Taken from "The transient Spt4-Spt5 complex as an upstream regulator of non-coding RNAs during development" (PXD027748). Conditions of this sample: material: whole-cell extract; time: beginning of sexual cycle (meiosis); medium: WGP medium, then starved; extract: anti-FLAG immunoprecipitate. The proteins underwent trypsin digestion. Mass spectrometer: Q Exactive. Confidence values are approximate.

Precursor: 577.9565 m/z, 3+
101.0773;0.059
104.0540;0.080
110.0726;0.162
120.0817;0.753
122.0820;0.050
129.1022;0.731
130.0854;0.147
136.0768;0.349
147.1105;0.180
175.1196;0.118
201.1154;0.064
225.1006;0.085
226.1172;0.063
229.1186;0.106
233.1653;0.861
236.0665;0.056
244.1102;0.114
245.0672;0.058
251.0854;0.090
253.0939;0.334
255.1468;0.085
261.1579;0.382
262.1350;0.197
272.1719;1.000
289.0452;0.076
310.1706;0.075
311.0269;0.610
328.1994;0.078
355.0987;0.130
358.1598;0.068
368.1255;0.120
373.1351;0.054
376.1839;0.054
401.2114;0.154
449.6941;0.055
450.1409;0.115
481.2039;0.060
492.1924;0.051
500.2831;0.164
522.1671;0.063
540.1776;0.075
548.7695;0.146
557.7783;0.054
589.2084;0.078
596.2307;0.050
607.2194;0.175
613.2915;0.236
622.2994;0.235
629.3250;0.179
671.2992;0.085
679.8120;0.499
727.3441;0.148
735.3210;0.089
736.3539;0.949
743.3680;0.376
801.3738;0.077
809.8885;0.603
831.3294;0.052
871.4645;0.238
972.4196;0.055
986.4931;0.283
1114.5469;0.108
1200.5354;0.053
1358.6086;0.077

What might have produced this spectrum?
{"IFLDEQDKNEVEPR": "high, 99%"}

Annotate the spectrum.
- y1, 175.12
- y2, 272.17
- y3, 401.21
- y4, 500.28
- y5, 629.33
- y6, 743.37
- y7, 871.46
- y8, 986.49
- y9, 1114.55
- y9²⁺, 557.78
- y10²⁺, 622.30
- y11, 1358.61
- y11²⁺, 679.81
- y12²⁺, 736.35
- y13²⁺, 809.89
- b2, 261.16
- y2-NH3, 255.15
- y9-H2O²⁺, 548.77
- y10-H2O²⁺, 613.29
- y11-NH3²⁺, 671.30
- y12-H2O²⁺, 727.34
- y13-NH3²⁺, 801.37
- a2, 233.17
- int(LD), 229.12
- int(LDE), 358.16
- int(DEQ), 373.14
- int(FLD), 376.18
- imm. F, 120.08

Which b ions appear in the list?
b2.

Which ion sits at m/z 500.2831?
m/z 500.2831 represents y4, namely the last 4 residues (VEPR), charge 1+.

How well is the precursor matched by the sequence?
Calculated m/z: 577.9565; error: +0.1 ppm.

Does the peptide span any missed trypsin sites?
Missed sites: 1, after K8.